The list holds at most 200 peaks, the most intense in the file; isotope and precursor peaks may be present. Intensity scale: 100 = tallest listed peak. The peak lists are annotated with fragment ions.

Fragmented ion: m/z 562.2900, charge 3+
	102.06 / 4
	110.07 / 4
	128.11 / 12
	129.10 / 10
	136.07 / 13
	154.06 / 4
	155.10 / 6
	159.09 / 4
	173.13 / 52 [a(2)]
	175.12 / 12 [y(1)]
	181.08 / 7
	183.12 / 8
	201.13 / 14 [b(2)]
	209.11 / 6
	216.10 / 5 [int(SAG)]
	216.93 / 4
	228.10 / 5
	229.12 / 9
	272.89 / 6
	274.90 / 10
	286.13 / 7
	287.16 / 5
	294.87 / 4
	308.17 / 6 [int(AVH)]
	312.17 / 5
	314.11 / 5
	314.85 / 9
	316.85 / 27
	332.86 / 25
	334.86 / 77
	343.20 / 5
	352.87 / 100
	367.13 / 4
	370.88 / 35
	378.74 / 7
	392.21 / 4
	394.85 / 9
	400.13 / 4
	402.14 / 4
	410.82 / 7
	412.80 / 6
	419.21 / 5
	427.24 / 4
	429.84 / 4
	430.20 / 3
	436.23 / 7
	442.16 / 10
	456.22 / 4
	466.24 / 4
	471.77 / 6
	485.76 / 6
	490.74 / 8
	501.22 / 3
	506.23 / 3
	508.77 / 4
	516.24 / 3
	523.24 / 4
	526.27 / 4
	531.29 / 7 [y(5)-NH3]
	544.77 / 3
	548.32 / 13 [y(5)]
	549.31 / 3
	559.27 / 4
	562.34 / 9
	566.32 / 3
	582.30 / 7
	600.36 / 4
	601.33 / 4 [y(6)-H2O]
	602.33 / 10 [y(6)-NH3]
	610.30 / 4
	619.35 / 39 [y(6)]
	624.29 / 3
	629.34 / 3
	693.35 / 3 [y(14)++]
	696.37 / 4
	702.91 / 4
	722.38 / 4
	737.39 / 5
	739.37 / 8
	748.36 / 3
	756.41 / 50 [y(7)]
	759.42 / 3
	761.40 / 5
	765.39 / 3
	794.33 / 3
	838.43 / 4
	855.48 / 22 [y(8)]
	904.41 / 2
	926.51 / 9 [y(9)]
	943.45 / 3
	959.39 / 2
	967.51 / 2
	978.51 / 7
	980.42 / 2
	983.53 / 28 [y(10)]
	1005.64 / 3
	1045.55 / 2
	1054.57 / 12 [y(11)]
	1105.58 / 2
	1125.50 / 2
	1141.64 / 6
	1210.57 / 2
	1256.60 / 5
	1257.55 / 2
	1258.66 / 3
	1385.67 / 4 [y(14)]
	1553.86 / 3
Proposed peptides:
  VTVEDSAGAVHASTGKR [0.99]
Elemental formula: C69H117N23O26
Intensity explained: 30%
Bonds covered: 10 of 16
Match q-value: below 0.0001
Protein: Anaerobic dehydrogenases, typically selenocysteine-containing (Cgl0529, Q8NSY6)
Protein positions: 480-496
Protein's organism: Corynebacterium glutamicum

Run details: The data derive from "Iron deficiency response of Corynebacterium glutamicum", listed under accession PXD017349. The biological material was derived from Corynebacterium glutamicum ATCC 13032. Sample conditions: strain: ATCC 13032; genotype: wild type; material: cells; medium: glucose minimal medium; time: late exponential phase; treatment: regular iron; dose: 36 µM iron. Digestion was done with trypsin. Acquisition instrument: TripleTOF 6600.